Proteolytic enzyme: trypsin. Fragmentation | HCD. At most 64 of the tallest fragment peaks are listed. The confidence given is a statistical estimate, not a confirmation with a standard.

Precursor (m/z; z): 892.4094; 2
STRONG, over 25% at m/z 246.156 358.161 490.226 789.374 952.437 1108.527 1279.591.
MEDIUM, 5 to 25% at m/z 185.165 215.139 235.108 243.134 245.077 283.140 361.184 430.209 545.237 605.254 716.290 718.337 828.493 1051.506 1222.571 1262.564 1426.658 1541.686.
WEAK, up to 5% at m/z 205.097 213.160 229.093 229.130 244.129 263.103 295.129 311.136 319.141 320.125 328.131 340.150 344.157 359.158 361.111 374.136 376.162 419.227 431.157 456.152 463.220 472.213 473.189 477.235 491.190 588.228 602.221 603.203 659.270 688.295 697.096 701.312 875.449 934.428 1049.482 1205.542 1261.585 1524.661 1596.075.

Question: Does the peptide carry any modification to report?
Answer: No, there is none to report.

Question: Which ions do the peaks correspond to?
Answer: y2 +AR = 246.156, y3 +D = 361.184, y4 +E = 490.226, y5 +D = 605.254, y6 +L = 718.337, y7 +A = 789.374, y8 +Y = 952.437, y9 +V = 1051.506, y10 +G = 1108.527, y11 +N = 1222.571, y12 +G = 1279.591, y13 +F = 1426.658, y14 +D = 1541.686, b2 +LE = 243.134, b3 +D = 358.161, y2-NH3 = 229.130, y3-NH3 = 344.157, y4-H2O = 472.213, y5-NH3 = 588.228, y6-NH3 = 701.312, y8-H2O = 934.428, y11-NH3 = 1205.542, y12-H2O = 1261.585, y12-NH3 = 1262.564, y14-NH3 = 1524.661, b3-H2O = 340.150, b6-NH3 = 659.270, b7-NH3 = 716.290, a2 = 215.139, int FG = 205.097, int GNG = 229.093, int YA = 235.108, int ED = 245.077, int DF = 263.103, int FGN = 319.141, int DFG = 320.125, int FGNG = 376.162, int YALD = 463.220, int LDED = 473.189

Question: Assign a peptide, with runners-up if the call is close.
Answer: LEDFGNGVYALDEDAR
ID confidence: 99%

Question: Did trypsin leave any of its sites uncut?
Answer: None were missed.